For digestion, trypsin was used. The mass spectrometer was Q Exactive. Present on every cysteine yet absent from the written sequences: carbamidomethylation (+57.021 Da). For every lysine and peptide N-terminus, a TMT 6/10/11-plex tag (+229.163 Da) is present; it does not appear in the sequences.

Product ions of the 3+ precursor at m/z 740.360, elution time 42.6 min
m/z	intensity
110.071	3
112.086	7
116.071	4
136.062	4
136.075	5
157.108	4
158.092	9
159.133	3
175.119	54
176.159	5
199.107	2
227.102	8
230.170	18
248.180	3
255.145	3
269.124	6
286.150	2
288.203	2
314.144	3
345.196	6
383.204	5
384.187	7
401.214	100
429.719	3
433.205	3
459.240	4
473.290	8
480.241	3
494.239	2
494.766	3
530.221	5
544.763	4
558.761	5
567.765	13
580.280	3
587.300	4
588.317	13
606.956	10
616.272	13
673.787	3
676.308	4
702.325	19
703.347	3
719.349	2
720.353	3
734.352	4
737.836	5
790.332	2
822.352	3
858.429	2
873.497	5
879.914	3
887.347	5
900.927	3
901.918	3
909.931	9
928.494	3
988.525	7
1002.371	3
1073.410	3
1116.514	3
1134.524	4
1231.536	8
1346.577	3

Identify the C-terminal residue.
It is arginine (R).

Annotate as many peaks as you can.
y1 at 175.119, y3 at 401.214, y5 at 873.497, y6 at 988.525, y6(2+) at 494.766, b1 at 345.196, b2 at 459.240, b3 at 587.300, b4 at 702.325, b5 at 858.429, b5(2+) at 429.719, b6(2+) at 494.239, b7 at 1116.514, b7(2+) at 558.761, b8 at 1231.536, b8(2+) at 616.272, b9 at 1346.577, b9(2+) at 673.787, b11(2+) at 909.931, y1-H2O at 157.108, y1-NH3 at 158.092, y2-H2O at 286.150, y3-H2O at 383.204, y3-NH3 at 384.187, b11-H2O(2+) at 900.927, p-H2O(3+) at 734.352, internal-PE-CO at 199.107, internal-PE at 227.102, internal-DK at 473.290, internal-DREE at 530.221, internal-N(deam)DK at 588.317, internal-N(deam)DKD at 703.347, imm R-NH3 at 112.086, whole tag at 230.170

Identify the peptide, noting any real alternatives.
DNQDREEN(deam)DKDPER
ID confidence: very high, 99%

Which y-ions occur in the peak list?
y1, y3, y5 and y6.

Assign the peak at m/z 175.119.
At m/z 175.119 the ion is y1, which denotes the last residue (R), charge 1+.